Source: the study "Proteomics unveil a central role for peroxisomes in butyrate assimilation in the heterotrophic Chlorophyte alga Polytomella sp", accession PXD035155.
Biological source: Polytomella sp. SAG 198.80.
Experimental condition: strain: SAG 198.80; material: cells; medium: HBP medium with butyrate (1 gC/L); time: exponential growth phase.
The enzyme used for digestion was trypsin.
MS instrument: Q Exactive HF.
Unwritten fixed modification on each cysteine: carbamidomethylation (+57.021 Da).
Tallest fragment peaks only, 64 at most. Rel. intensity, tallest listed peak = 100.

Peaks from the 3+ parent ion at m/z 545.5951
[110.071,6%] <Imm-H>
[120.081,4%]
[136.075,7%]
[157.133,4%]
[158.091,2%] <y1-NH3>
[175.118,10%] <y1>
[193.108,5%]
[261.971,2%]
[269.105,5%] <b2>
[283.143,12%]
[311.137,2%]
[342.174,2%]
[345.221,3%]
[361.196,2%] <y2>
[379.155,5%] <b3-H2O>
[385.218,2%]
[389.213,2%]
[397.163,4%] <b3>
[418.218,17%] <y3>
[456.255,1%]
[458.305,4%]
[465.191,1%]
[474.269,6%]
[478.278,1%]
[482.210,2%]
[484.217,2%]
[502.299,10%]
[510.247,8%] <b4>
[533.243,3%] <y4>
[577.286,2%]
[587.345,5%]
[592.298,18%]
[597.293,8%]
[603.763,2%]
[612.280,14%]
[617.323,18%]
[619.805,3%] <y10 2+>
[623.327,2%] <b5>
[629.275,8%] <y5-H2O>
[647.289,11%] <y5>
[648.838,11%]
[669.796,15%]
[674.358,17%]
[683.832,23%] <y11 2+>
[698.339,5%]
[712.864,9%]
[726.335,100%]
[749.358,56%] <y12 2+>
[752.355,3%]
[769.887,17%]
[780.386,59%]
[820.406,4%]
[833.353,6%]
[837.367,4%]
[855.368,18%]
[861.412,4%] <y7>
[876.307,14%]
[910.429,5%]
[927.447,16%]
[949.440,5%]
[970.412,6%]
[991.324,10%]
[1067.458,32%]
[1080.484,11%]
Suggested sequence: HMQIIETINDGWR, carrying a sodium ion in place of a proton (+21.982 Da) at an undetermined site, probability 0.90
Protein: Alpha-1,4 glucan phosphorylase (PPAR00522_LOCUS10682, A0A7S0V133)
Observed mass: 1633.763 Da